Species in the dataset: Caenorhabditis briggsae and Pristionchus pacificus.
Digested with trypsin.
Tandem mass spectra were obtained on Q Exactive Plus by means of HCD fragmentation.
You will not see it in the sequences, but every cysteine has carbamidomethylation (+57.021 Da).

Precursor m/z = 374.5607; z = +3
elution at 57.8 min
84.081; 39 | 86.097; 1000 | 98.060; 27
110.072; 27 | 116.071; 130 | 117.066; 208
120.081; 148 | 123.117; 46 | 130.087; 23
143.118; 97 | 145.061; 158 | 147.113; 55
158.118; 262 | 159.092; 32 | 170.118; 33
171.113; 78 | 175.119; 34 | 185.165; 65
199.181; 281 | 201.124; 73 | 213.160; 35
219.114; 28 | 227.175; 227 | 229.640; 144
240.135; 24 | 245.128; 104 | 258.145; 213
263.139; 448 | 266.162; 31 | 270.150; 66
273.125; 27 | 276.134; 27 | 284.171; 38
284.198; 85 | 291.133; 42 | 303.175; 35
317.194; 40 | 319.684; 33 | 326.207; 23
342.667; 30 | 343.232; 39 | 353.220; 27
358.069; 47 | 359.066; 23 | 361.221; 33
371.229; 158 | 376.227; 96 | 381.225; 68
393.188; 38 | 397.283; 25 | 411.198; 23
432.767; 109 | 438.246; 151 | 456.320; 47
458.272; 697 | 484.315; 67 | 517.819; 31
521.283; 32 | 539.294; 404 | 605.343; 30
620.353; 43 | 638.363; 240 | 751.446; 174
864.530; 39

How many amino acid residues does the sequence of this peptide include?
11 residues long.

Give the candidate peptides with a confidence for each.
SGLLLVTGPHK (secure, 99%)

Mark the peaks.
Imm-K-NH3 at 84.081; Imm-L/I at 86.097; Imm-H at 110.072; a2 at 117.066; y1-NH3 at 130.087; int GL-CO at 143.118; b2 at 145.061; y1 at 147.113; int GL at 171.113; int LV-CO at 185.165; int LL-CO at 199.181; int VT at 201.124; int LV at 213.160; int LL at 227.175; b3-H2O at 240.135; b3 at 258.145; y2-H2O at 266.162; y5 2+ at 270.150; y2 at 284.171; int GLL at 284.198; y6 2+ at 319.684; a4 at 343.232; b4-H2O at 353.220; b4 at 371.229; y7 2+ at 376.227; y3 at 381.225; int TGPH at 393.188; int GLLL at 397.283; y8 2+ at 432.767; y4 at 438.246; a5 at 456.320; b5 at 484.315; y10 2+ at 517.819; y5-H2O at 521.283; y5 at 539.294; y6-H2O at 620.353; y6 at 638.363; y7 at 751.446; y8 at 864.530

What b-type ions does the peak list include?
b2, b3, b4 and b5.

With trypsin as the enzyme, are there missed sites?
None were missed.